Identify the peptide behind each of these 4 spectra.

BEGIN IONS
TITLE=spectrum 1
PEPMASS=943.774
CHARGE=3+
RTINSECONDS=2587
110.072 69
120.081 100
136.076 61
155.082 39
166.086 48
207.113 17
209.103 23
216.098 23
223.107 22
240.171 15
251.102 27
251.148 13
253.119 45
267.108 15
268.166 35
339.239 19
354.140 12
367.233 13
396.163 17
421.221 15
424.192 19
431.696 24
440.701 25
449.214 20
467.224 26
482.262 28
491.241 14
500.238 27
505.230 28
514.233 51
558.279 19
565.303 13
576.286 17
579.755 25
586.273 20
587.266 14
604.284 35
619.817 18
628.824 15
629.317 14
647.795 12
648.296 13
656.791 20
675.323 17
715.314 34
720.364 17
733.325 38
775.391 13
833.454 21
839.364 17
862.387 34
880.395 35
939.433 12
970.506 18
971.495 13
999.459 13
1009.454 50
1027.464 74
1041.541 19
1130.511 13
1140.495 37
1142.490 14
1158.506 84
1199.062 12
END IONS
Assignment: ELSHHEFFMPGLVDTHIHASQYSF, 0.90
Mods: none
Calculated monoisotopic mass: 2828.3017 Da
Observed mass: 2828.300 Da
Interpreted peaks: 110.072 (H immonium), 120.081 (F immonium), 136.076 (Y immonium), 155.082 (int PG), 166.086 (y1), 209.103 (int HA), 216.098 (int SQ), 223.107 (int YS-CO), 251.102 (int YS), 251.148 (int HI), 253.119 (y2), 267.108 (int HE), 268.166 (int PGL), 354.140 (int DTH), 367.233 (int PGLV), 424.192 (int HASQ), 431.696 (b7-H2O^2+), 440.701 (b7^2+), 449.214 (b4-H2O), 467.224 (b4), 482.262 (int PGLVD), 505.230 (b8-H2O^2+), 514.233 (b8^2+), 576.286 (a5), 579.755 (b9^2+), 586.273 (b5-H2O), 587.266 (y10-NH3^2+), 604.284 (b5), 656.791 (b11^2+), 715.314 (b6-H2O), 733.325 (b6), 839.364 (y7), 862.387 (b7-H2O), 880.395 (b7), 939.433 (b16^2+), 1009.454 (b8-H2O), 1027.464 (b8), 1130.511 (a9), 1140.495 (b9-H2O), 1158.506 (b9), 1199.062 (b21-NH3^2+)

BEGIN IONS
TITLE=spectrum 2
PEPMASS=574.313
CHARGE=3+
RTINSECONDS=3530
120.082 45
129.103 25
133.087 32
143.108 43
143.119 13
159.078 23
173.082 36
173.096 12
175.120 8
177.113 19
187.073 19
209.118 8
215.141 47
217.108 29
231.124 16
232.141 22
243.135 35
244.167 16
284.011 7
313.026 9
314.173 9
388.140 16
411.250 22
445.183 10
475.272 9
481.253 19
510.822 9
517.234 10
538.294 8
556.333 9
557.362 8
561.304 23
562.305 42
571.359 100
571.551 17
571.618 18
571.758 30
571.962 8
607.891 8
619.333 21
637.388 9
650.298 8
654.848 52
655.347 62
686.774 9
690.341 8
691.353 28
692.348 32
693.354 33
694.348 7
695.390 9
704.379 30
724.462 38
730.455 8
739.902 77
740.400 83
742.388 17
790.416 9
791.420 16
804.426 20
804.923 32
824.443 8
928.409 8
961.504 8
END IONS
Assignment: LEAVAYLHENGIVHR, 0.99
Mods: none
Calculated monoisotopic mass: 1719.9057 Da
Observed mass: 1719.917 Da
Interpreted peaks: 175.120 (y1), 215.141 (a2), 243.135 (b2), 314.173 (b3), 411.250 (y3), 481.253 (y8^2+), 619.333 (y10^2+), 654.848 (y11^2+), 655.347 (y11^2+ isotope), 695.390 (y6), 704.379 (y12^2+), 739.902 (y13^2+), 740.400 (y13^2+ isotope), 804.426 (y14^2+), 804.923 (y14^2+ isotope), 824.443 (y7), 961.504 (y8)

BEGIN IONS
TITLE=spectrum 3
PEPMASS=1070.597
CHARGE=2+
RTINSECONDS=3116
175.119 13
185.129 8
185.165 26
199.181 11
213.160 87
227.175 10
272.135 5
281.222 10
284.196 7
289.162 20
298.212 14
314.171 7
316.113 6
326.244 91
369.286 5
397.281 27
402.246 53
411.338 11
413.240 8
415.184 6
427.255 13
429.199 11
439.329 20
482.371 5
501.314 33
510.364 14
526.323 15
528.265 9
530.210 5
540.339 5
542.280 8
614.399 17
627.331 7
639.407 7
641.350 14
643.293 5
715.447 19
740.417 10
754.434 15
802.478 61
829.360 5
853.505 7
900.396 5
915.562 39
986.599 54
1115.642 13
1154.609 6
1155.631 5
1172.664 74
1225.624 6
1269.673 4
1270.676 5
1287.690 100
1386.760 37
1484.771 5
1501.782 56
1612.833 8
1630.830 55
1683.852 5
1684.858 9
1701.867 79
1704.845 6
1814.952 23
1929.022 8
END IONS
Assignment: LVIIAEDVDGEALSTLVLNR, 0.99
Mods: none
Calculated monoisotopic mass: 2139.1787 Da
Observed mass: 2139.179 Da
Interpreted peaks: 175.119 (y1), 185.129 (int IA), 185.165 (a2), 199.181 (int II-CO), 213.160 (b2), 227.175 (int II), 272.135 (y2-NH3), 289.162 (y2), 298.212 (int IIA), 314.171 (int IAE), 316.113 (int AED), 326.244 (b3), 397.281 (int VIIA), 402.246 (y3), 415.184 (int AEDV), 427.255 (int IIAE), 429.199 (int IAED), 439.329 (b4), 482.371 (a5), 501.314 (y4), 510.364 (b5), 614.399 (y5), 639.407 (b6), 715.447 (y6), 754.434 (b7), 802.478 (y7), 853.505 (b8), 915.562 (y8), 986.599 (y9), 1115.642 (y10), 1155.631 (y11-NH3), 1172.664 (y11), 1225.624 (b12), 1269.673 (y12-H2O), 1270.676 (y12-H2O isotope), 1287.690 (y12), 1386.760 (y13), 1484.771 (y14-NH3), 1501.782 (y14), 1630.830 (y15), 1683.852 (y16-H2O), 1684.858 (y16-H2O isotope), 1701.867 (y16), 1814.952 (y17)

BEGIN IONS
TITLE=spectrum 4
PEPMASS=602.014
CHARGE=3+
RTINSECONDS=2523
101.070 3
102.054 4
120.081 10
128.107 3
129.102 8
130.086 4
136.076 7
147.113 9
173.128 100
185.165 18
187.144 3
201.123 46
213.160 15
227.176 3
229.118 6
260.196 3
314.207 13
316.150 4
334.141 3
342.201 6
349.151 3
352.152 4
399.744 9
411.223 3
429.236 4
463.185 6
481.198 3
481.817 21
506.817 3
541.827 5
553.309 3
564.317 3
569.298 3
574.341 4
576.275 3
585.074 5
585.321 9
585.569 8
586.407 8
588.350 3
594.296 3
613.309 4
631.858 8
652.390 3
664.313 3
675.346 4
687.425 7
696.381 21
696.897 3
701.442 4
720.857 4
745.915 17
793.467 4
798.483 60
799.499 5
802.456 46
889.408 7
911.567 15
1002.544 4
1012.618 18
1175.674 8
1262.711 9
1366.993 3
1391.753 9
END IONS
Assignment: TVLVESYTLPDGRIIK, 0.99
Mods: none
Calculated monoisotopic mass: 1803.0142 Da
Observed mass: 1803.020 Da
Interpreted peaks: 102.054 (E immonium), 129.102 (y1-H2O), 130.086 (y1-NH3), 136.076 (Y immonium), 147.113 (y1), 173.128 (a2), 185.165 (int VL-CO), 187.144 (y3^2+), 201.123 (b2), 213.160 (int VL), 227.176 (int II), 229.118 (int VE), 260.196 (y2), 314.207 (b3), 316.150 (int VES), 334.141 (int SYT-H2O), 342.201 (int LVE), 352.152 (int SYT), 399.744 (y7^2+), 429.236 (int LVES), 586.407 (y5), 631.858 (y11^2+), 696.381 (y12^2+), 745.915 (y13^2+), 798.483 (y7), 802.456 (y14^2+), 911.567 (y8), 1012.618 (y9), 1175.674 (y10), 1262.711 (y11), 1391.753 (y12)

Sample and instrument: Derived from Homo sapiens. Fragment ions were generated by HCD.